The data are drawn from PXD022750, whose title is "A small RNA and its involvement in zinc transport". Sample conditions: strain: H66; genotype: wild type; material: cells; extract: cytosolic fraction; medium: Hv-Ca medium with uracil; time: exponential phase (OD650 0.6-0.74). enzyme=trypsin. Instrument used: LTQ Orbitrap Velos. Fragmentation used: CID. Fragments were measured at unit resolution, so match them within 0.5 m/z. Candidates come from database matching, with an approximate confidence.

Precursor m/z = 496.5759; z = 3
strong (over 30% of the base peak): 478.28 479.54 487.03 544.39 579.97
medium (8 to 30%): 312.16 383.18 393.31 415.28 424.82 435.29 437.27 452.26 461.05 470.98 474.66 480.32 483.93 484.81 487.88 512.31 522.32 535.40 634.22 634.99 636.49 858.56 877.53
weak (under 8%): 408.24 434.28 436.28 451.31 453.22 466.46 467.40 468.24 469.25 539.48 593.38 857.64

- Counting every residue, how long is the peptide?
  Peptide length = 13 residues.

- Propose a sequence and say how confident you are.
  ESLAEEHVAEFAR
Confidence: very high

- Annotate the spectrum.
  {"b3-H2O": 312.16, "b4-H2O": 383.18, "y3": 393.31, "y7++": 415.28, "y11+++": 424.82, "y8++": 479.54, "b9++": 483.93, "b5-H2O": 512.31, "y4": 522.32, "y9-H2O++": 535.40, "b10-H2O++": 539.48, "y9++": 544.39, "y10++": 579.97, "y5": 593.38, "y11++": 636.49}

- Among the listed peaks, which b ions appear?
  b9.